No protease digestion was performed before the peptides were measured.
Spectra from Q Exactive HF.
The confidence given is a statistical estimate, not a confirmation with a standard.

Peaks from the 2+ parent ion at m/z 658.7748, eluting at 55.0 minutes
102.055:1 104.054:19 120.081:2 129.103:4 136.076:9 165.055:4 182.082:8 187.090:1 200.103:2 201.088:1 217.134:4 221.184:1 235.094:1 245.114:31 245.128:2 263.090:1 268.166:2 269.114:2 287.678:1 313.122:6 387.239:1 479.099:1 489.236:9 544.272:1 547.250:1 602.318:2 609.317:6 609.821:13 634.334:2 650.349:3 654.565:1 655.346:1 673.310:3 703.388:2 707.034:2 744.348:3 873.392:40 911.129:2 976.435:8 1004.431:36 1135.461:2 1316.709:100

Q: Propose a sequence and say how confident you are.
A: RQMQEAEMMY
How sure: very strong

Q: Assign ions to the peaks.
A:
imm(E): 102.055
imm(M): 104.054
imm(Y): 136.076
y1: 182.082
y2: 313.122
b4: 544.272
b5: 673.310
b6: 744.348
b7: 873.392
a8: 976.435
b8: 1004.431

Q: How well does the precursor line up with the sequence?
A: The calculated m/z comes out at 658.7752, for an error of -0.7 ppm.

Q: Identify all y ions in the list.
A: y1 and y2.

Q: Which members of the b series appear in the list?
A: b4, b5, b6, b7 and b8.